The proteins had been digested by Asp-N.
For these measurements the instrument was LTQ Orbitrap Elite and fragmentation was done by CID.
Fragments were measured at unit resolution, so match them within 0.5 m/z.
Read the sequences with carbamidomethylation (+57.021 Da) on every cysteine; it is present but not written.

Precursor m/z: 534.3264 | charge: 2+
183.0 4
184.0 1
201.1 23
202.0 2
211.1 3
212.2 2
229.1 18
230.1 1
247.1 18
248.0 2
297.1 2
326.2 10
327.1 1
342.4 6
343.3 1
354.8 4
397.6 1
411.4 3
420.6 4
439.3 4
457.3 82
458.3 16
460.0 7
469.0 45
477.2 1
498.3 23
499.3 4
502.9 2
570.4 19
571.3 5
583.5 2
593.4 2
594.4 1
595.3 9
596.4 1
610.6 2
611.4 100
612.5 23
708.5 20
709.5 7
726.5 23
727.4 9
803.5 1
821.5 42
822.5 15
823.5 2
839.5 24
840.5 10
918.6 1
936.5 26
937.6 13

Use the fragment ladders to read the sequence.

A neutral mass of 1066.638 Da follows from the precursor at m/z 534.3264 with charge 2+.

y series, read from the C-terminus, beginning at water plus a proton (19.018):
y2 247.1: +228.1 = a mass that would fit D + L/I, or E + V, or M + P, or N + N
y4 457.3: +210.2 = a mass that would fit L/I + P
y5 570.4: +113.1 = L/I
y6 726.5: +156.1 = R
y7 839.5: +113.0 = L/I
Remaining mass between the last y ion and MH+: 228.1 = a mass that would fit D + L/I, or E + V, or M + P, or N + N

b series (read from the N-terminus; start 1.007, a proton):
b2 229.1: +228.1 = a mass that would fit D + L/I, or E + V, or M + P, or N + N
b4 498.3: +269.2 = a mass that would fit L/I + R
b5 611.4: +113.1 = L/I
b6 708.5: +97.1 = P
b7 821.5: +113.0 = L/I
b8 936.5: +115.0 = D
Taking water and the last b ion from MH+ leaves 113.1 = L/I

Combined: {228.1}LRLPLDL. These steps give only the mass of each gap. I and L are not distinguished.

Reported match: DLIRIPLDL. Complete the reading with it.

228.1 = DL (calculated 228.111)
Peptide mass: 1066.639 Da (calculated).

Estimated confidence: 99%
Interpreted peaks: 201.1 (a_2); 211.1 (b_2-H2O); 229.1 (b_2); 247.1 (y_2); 420.6 (y_7++); 439.3 (y_4-H2O); 457.3 (y_4); 458.3 (y_4 isotope); 469.0 (b_8++); 498.3 (b_4); 499.3 (b_4 isotope); 570.4 (y_5); 571.3 (y_5 isotope); 593.4 (b_5-H2O); 611.4 (b_5); 612.5 (b_5 isotope); 708.5 (b_6); 726.5 (y_6); 727.4 (y_6 isotope); 821.5 (b_7); 839.5 (y_7); 840.5 (y_7 isotope); 918.6 (b_8-H2O); 936.5 (b_8); 937.6 (b_8 isotope)